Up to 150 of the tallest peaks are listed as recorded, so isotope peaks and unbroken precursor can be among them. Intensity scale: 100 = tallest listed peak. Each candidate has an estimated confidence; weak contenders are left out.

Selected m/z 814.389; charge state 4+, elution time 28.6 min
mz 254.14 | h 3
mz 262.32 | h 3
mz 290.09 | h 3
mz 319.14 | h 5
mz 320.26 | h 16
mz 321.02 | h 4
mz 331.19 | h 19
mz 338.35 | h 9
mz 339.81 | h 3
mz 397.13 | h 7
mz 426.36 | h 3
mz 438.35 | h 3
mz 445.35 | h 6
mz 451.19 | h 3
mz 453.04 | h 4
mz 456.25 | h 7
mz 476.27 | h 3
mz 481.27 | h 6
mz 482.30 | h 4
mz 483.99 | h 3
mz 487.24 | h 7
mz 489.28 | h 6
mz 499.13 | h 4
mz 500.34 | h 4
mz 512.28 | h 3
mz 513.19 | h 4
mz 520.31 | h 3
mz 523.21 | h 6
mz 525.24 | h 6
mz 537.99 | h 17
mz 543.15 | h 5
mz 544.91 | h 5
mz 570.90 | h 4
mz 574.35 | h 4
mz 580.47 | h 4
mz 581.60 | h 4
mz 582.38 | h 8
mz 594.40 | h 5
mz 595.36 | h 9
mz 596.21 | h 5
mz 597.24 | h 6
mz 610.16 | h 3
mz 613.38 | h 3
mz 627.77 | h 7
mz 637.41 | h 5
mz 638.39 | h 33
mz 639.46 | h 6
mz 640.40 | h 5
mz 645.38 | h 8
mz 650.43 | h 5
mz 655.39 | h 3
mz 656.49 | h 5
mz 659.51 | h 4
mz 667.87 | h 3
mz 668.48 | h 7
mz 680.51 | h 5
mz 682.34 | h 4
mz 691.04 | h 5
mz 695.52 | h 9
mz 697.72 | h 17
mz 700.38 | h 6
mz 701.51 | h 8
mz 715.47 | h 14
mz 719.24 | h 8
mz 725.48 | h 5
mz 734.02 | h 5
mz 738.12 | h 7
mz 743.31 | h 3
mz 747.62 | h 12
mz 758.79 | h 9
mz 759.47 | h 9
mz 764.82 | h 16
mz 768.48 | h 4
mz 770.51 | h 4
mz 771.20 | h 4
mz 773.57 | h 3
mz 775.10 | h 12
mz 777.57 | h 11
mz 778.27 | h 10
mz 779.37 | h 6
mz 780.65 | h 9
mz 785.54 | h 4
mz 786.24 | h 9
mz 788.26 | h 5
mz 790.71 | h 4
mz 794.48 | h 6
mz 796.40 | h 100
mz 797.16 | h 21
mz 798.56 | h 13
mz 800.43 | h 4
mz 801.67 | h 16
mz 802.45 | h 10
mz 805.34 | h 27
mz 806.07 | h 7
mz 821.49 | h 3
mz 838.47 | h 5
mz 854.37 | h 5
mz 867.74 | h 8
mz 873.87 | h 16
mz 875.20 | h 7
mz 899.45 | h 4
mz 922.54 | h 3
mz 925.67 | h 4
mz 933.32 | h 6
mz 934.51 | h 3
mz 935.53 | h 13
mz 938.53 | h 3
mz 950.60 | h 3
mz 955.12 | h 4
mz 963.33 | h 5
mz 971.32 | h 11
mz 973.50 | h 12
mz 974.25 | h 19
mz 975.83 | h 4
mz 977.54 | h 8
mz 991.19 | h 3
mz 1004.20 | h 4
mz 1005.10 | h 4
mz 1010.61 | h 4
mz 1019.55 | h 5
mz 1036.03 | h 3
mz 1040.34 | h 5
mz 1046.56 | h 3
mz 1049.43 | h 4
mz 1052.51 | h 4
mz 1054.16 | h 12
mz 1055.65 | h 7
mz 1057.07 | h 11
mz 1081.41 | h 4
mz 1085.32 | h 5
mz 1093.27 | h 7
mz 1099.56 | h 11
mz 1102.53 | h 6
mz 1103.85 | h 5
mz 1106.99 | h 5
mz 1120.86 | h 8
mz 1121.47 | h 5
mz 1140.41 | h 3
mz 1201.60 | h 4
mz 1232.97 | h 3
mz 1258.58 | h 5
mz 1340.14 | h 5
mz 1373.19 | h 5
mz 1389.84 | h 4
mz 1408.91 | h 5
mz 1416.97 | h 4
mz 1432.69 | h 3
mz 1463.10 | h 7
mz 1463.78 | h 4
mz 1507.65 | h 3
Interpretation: SLHGGADGVRPVKDESSHFDADATVEMDRR, probable
Molecular formula: C134H212N44O49S | Monoisotopic mass: 3253.5171 Da | Backbone bonds with an ion: 9 of 29 | Source protein: Uncharacterized protein (H641_05128, U1GJ41) | Taxon: Cutibacterium granulosum | Neutral mass: 3253.527 Da
Fragment annotation: 638.39 b7, 805.34 y6, 331.19 y2, 935.53 y25^3, 973.50 y27^3, 338.35 b3, 695.52 b14^2 or b8, 977.54 y8, 523.21 b6, 639.46 b7 iso1, 1389.84 b14, 950.60 b10

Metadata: The sample is from Cutibacterium granulosum DSM 20700. The digesting enzyme was trypsin. Setup: Orbitrap Fusion Lumos, CID. Fragment tolerance: 0.5 m/z.